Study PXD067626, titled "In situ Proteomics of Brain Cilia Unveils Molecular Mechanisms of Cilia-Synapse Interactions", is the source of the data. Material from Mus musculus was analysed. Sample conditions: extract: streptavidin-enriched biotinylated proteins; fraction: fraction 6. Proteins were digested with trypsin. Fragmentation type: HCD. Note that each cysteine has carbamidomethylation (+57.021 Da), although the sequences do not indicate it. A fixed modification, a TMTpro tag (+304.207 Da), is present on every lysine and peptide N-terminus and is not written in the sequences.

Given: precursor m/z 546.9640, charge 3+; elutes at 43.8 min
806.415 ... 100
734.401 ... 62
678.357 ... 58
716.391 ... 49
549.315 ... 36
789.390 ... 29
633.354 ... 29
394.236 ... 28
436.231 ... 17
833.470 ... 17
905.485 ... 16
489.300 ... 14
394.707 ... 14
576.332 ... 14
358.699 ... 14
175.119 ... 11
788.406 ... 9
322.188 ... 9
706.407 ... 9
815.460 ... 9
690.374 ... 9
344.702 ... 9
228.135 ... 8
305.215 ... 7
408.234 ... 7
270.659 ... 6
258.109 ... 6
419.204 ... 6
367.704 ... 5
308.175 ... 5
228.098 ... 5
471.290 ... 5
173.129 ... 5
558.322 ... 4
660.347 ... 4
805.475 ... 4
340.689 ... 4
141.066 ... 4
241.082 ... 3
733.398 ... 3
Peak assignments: y1+ at 175.119 | VQ internal at 228.135 | QE internal at 258.109 | cleaved tag at 305.215 | y2+ at 322.188 | y6-H2O++ at 394.707 | y3-NH3+ at 419.204 | y3+ at 436.231 | b2-H2O+ at 471.290 | b2+ at 489.300 | y4+ at 549.315 | b3-H2O+ at 558.322 | b3+ at 576.332 | b4+ at 633.354 | y5-H2O+ at 660.347 | y5+ at 678.357 | a5+ at 706.407 | b5-H2O+ at 716.391 | b5+ at 734.401 | y6-H2O+ at 788.406 | y6-NH3+ at 789.390 | a6+ at 805.475 | y6+ at 806.415 | b6-H2O+ at 815.460 | b6+ at 833.470 | y7+ at 905.485
Proposed sequence: PSSGTVQELNFR, confident
Error: +0.2 ppm; Matched intensity: 84%; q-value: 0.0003; Measured neutral mass: 1637.870 Da; Order taken from the database: P1-S2